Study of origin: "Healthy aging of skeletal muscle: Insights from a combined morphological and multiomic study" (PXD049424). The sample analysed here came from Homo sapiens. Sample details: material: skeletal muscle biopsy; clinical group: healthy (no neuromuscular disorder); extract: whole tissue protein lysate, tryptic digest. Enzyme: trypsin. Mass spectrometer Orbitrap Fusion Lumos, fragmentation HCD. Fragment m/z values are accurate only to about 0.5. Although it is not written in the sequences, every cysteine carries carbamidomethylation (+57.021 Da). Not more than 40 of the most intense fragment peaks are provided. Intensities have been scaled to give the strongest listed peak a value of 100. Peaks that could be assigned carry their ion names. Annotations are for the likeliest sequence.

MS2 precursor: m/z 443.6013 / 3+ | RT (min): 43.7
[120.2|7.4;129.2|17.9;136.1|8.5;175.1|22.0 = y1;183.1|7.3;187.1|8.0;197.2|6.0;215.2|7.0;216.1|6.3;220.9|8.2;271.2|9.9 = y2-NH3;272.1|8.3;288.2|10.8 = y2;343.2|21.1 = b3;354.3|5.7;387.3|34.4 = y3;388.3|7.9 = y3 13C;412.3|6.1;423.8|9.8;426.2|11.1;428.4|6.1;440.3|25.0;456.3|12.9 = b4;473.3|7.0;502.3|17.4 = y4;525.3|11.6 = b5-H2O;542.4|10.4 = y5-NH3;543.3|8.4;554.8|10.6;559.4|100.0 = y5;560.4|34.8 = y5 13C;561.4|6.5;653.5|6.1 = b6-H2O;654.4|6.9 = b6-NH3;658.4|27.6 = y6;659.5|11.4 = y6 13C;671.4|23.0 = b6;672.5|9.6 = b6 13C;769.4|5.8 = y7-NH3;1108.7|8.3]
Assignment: KITLSQVGDVLR - very strong
Mods: none | Molecular formula: C58H105N17O18 | Mass error: -0.2 ppm | Share of listed intensity explained: 67% | Backbone bonds with an ion: 8 of 11 | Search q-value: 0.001 | Source protein: Myosin light chain 1/3, skeletal muscle isoform (MYL1, P05976) | Protein positions: 69-80 | Observed mass: 1327.782 Da | Cleavage: one end was not made by the enzyme | Order taken from the database: K1-T3, S5-Q6